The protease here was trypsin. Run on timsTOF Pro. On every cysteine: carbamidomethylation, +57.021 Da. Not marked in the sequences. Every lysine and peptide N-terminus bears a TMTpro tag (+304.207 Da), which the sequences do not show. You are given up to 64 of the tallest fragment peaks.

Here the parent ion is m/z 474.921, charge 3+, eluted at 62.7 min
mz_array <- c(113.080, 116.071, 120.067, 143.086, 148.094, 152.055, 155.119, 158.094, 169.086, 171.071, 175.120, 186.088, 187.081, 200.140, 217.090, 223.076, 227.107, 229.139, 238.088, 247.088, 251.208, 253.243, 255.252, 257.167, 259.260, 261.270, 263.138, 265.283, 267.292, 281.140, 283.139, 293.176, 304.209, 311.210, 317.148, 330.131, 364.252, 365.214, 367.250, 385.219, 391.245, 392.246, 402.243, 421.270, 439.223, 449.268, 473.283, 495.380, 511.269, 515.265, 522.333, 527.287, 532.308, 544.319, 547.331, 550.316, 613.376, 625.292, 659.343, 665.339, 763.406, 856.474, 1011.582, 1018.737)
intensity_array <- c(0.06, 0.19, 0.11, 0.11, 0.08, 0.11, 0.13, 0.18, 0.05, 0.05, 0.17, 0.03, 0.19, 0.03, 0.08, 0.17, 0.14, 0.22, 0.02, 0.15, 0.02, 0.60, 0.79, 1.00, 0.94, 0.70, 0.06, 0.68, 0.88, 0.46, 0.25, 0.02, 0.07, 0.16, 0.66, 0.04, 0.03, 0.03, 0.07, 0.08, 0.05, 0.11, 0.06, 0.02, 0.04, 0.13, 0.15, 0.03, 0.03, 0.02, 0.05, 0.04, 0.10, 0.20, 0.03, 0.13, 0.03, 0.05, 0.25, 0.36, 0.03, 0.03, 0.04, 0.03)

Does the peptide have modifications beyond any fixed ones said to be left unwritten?
No, there is none to report.

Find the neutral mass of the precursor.
1421.741 Da. Working: subtract the proton mass 1.00728 from the m/z, then multiply by 3.

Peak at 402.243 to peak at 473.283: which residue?
It works out to 71.040, which fits alanine (A) (residue mass 71.037).

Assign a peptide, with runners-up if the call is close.
SGTDVDAANLR
Confidence: high

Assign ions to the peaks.
mz,ion
175.12,y1+
402.24,y3+
473.28,y4+
544.32,y5+
659.34,y6+
392.25,b1+
449.27,b2+
550.32,b3+
665.34,b4+
158.09,y1-NH3+
385.22,y3-NH3+
527.29,y5-NH3+
532.31,b3-H2O+
364.25,a1+
421.27,a2+

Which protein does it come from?
Caspase-3 (CASP 3, C4PFX6), residues 65 to 75 (not unique: other genes encoding it, 1).

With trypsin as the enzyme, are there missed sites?
None.

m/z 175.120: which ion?
mz=175.120; ion=y1+; description=the last residue (R), charge 1+